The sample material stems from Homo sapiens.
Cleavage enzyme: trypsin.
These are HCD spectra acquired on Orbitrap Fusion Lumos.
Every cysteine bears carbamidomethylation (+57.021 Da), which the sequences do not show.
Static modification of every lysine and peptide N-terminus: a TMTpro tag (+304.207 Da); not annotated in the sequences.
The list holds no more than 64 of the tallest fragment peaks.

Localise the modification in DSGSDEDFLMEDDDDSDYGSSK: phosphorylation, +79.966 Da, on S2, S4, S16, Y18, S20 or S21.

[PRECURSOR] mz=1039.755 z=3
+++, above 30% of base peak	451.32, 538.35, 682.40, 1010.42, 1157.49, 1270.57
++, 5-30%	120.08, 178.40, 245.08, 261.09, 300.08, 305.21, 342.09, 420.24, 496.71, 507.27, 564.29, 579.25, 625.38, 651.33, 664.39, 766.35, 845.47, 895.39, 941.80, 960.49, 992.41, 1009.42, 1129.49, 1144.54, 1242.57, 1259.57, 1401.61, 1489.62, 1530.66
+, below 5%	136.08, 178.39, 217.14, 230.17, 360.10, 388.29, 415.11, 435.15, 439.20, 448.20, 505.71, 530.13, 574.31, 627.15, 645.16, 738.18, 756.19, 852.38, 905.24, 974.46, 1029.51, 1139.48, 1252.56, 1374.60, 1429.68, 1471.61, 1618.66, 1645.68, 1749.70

Ion evidence (y5 at 845.47 and y6 at 960.49) fits S16, not Y18. Agreement with y3 at 625.38, y4 at 682.40 and y5 at 845.47 is found for S16 but not for S20. Ion(s) y2 at 538.35, y3 at 625.38 and y4 at 682.40: match for S16, no match for S21. Modification site S16, peptide DSGSDEDFLMEDDDDS(ph)DYGSSK.

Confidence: confident, 99%
Assignments:
F immonium	120.08
Y immonium	136.08
internal DE	245.08
internal ME	261.09
tag ion	305.21
internal DED-H2O	342.09
internal DED	360.10
b1	420.24
y1	451.32
b2	507.27
y2	538.35
b3	564.29
y3	625.38
b4	651.33
y4-H2O	664.39
y4	682.40
b5	766.35
y5	845.47
b6	895.39
y6	960.49
b7-H2O	992.41
b7	1010.42
y7-H3PO4	1029.51
a8	1129.49
b8-H2O	1139.48
y8-H3PO4	1144.54
b8	1157.49
a9	1242.57
b9-H2O	1252.56
y9-H3PO4	1259.57
b9	1270.57
y10-H3PO4	1374.60
b10	1401.61
y11-H3PO4	1489.62
b11	1530.66
y12-H3PO4	1618.66
b12	1645.68
y13-H3PO4	1749.70